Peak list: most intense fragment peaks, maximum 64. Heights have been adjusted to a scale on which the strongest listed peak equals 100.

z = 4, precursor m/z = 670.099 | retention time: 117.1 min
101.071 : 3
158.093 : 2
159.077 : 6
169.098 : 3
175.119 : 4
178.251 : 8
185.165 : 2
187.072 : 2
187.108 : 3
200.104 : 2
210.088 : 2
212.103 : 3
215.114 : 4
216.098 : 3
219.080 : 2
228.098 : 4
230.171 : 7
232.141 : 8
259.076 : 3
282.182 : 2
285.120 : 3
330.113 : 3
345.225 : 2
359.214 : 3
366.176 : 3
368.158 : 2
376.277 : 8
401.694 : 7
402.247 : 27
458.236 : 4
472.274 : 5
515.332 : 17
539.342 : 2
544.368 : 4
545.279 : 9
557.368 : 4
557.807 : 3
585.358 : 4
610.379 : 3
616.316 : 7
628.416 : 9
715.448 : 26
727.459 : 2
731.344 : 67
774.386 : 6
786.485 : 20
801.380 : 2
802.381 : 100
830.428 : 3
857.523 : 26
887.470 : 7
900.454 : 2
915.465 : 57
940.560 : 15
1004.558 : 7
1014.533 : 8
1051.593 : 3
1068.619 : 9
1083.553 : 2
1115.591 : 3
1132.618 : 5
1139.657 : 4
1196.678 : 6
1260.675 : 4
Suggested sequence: (+229.16)-EGEADALVSAGSTGAQM(+15.99)AASLLGLGR (99%)
Modified residues: a TMT 6/10/11-plex tag on the N-terminus and oxidation on M17
Molecular formula: C108[13C]4H190N31[15N]O41S
Theoretical neutral mass: 2676.3591 Da
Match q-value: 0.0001
Organism: Desulfitobacterium hafniense
Interpreted peaks:
101.071 Imm-Q
158.093 y(1)-NH3
159.077 internal-SA
169.098 internal-VS-H2O
175.119 y(1)
187.072 internal-GE
187.108 internal-VS
200.104 internal-AQ
215.114 y(2)-NH3
216.098 internal-SAG
219.080 internal-M(+15.99)A
230.171 tag ion
232.141 y(2)
345.225 y(3)
359.214 b(1)
402.247 y(4)
515.332 y(5)
545.279 b(3)
557.807 y(11)-H2O^2+
616.316 b(4)
628.416 y(6)
715.448 y(7)
731.344 b(5)
774.386 a(6)
786.485 y(8)
802.381 b(6)
857.523 y(9)
887.470 a(7)
915.465 b(7)
940.560 y(10)-CH4SO
1004.558 y(10)
1014.533 b(8)
1068.619 y(11)-CH4SO
1083.553 b(9)-H2O
1115.591 y(11)-NH3
1132.618 y(11)
1139.657 y(12)-CH4SO
1196.678 y(13)-CH4SO
1260.675 y(13)

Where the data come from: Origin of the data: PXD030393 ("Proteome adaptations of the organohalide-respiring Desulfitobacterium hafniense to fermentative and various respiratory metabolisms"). In terms of species, the sample is from Desulfitobacterium hafniense DCB-2. Recorded for this sample: strain: DCB-2; material: cells; extract: OFF-Gel peptide fraction; fraction: 01. The enzyme used for digestion was trypsin. How were the spectra acquired? On Orbitrap Fusion Lumos, using HCD.